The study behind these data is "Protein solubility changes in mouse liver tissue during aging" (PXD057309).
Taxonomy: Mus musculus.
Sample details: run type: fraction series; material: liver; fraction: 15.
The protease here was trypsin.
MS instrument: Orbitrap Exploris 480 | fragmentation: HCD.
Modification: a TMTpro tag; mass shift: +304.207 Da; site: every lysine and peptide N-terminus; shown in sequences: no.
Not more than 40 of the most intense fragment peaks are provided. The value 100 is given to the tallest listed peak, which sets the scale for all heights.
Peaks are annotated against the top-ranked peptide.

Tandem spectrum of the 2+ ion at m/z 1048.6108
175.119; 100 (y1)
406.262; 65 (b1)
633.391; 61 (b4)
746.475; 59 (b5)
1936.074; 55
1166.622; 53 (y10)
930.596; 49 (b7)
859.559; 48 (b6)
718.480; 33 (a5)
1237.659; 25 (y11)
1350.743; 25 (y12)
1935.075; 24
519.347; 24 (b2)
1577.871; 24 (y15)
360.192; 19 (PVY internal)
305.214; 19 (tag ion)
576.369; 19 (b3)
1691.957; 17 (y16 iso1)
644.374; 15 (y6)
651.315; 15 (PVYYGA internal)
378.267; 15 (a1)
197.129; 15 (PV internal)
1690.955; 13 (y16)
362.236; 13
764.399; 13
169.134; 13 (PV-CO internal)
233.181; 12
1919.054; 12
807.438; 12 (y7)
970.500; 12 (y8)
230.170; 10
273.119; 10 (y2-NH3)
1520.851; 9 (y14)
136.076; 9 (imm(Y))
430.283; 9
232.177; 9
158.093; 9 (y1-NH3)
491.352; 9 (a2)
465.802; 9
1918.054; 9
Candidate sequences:
  TLGGILAPVYYGALIDR | confident
Mods: only the fixed ones
Calculated mass: 2095.2002 Da
Mass error: +3.3 ppm
Explained intensity: 82%
Bonds covered: 11 of 16
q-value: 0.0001